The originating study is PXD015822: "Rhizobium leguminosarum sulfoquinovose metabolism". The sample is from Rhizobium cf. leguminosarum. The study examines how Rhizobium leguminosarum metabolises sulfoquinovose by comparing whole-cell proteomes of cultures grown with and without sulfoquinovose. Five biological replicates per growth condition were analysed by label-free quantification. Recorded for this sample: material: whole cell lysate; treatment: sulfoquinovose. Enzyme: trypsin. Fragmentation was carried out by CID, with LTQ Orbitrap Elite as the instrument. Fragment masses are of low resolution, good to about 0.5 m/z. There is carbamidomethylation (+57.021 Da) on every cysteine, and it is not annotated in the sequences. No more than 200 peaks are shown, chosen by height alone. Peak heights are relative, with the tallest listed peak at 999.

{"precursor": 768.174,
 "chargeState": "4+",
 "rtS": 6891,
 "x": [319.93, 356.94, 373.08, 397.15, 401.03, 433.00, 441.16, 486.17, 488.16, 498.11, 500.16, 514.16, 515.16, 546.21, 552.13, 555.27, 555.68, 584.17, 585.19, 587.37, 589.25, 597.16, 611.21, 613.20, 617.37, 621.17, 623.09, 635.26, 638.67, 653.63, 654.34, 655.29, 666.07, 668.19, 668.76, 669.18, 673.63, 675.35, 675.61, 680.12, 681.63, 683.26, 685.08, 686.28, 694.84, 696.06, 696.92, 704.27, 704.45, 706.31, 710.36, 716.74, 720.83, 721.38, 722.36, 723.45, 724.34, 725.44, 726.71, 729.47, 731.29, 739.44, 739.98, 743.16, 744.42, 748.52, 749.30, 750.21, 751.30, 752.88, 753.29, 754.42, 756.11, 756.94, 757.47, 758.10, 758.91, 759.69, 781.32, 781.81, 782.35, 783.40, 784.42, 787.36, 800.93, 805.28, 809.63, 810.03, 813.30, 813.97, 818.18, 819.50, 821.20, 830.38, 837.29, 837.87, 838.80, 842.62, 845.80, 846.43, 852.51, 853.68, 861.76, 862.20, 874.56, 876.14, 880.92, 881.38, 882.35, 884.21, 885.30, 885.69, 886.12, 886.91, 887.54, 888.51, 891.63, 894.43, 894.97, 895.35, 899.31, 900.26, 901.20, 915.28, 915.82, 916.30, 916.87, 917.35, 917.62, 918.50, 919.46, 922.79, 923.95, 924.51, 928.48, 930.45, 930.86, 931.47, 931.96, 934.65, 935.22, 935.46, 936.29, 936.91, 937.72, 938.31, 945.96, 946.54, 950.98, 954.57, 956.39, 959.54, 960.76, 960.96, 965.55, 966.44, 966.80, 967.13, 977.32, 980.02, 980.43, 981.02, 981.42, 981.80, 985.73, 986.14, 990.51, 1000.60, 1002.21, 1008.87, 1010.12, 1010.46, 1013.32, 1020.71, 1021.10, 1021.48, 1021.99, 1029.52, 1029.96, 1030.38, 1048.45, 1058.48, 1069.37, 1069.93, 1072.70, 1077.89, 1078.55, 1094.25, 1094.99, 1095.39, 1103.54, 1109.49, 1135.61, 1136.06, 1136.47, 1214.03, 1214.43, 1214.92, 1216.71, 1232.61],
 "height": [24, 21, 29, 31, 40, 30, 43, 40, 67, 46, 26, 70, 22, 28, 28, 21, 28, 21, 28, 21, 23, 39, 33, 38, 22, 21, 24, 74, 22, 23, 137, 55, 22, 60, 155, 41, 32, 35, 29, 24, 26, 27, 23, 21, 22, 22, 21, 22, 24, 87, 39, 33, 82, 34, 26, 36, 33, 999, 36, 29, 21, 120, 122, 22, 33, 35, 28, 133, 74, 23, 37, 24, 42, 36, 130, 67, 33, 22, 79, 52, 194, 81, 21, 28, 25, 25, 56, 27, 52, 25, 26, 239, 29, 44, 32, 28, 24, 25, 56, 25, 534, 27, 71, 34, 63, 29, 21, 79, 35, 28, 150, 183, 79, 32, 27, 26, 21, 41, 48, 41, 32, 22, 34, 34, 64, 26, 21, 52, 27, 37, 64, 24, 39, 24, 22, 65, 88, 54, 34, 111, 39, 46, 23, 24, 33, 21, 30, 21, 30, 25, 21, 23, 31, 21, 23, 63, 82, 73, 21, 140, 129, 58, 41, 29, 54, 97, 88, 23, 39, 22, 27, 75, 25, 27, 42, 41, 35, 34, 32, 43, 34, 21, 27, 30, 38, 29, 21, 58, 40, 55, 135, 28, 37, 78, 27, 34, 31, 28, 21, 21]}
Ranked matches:
* IGPFVVNAPMVLGHEAAGTVVEVGAGVTHLK	0.90
Modifications: none | Molecular formula: C139H225N37O39S | Backbone bonds with an ion: 7 of 30 | Neutral mass: 3068.667 Da
Ion assignments: 654.34 is y6+, 725.44 is y7+, 782.35 is y8+, 1010.46 is y10+, 819.50 is y17++, 986.14 is y30+++, 852.51 is b17++, 655.29 is y6+ M+1, 783.40 is y8+ M+1